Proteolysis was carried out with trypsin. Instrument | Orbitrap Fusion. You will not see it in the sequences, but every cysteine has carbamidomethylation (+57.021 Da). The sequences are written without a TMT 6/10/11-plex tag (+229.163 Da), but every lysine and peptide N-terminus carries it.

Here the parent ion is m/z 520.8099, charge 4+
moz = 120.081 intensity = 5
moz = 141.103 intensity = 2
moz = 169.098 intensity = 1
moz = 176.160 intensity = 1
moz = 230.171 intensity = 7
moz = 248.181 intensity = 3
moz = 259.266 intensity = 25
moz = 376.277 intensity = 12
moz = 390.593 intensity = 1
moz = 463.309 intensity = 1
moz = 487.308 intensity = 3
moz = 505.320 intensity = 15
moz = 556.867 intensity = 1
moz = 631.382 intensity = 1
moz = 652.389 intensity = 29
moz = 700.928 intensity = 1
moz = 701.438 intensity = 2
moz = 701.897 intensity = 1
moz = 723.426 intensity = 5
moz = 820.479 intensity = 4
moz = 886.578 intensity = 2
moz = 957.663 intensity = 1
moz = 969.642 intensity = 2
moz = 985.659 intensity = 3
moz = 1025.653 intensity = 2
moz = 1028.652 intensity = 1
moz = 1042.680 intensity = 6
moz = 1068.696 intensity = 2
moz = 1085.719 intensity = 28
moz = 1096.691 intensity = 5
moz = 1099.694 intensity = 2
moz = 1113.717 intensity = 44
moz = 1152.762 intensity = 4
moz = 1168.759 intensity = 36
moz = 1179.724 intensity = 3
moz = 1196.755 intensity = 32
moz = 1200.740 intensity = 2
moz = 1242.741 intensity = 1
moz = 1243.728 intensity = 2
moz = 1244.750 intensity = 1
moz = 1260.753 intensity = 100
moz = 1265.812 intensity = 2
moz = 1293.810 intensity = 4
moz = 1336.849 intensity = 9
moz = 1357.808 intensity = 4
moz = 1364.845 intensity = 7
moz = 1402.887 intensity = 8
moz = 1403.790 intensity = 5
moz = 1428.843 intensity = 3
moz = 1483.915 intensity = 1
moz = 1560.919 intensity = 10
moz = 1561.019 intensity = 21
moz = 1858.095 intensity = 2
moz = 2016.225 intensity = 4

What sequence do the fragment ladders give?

With m/z 520.8099 and charge 4+, the precursor has a neutral mass of 2079.210 Da.

y-ion ladder, read starting at the C-terminus, from H2O plus a proton (19.018):
y1 376.277: +357.259 = K(+229.16)
y2 505.320: +129.043 = E
y3 652.389: +147.069 = F
y4 723.426: +71.037 = A
y5 820.479: +97.053 = P
End of the y ladder to MH+: 1259.74 = an unresolved gap

From a start of one proton (1.007), the b ions read from the N-terminal end:
b 985.659: +984.652 = an unresolved gap
b 1042.680: +57.021 = G
b 1113.717: +71.037 = A
b 1260.753: +147.036 = M(+15.99)
b 1357.808: +97.055 = P
b 1428.843: +71.035 = A
From the last b ion to the whole peptide (MH+, less water): 633.36 = an unresolved gap

So far the sequence reads <gap 984.652>GAM[Oxidation]PAFEK, with masses in place of the unread parts.

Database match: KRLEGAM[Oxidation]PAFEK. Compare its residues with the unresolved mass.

[TMT6plex]-K[TMT6plex]RLE accounts for the 984.652 gap (calc. 984.649).
The peptide's calculated mass is 2079.212 Da.

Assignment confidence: 99%
Assignments:
F immonium: 120.081
internal PA-CO: 141.103
internal PA: 169.098
cleaved tag: 230.171
y1: 376.277
y2-H2O: 487.308
y2: 505.320
y3: 652.389
y4: 723.426
y5: 820.479
a4: 957.663
b4: 985.659
b5-NH3: 1025.653
b5: 1042.680
a6: 1085.719
b6-NH3: 1096.691
b6: 1113.717
b7-CH4SO: 1196.755
b7-H2O: 1242.741
b7-NH3: 1243.728
b7: 1260.753
b8-CH4SO: 1293.810
b8: 1357.808
b9-CH4SO: 1364.845
b9: 1428.843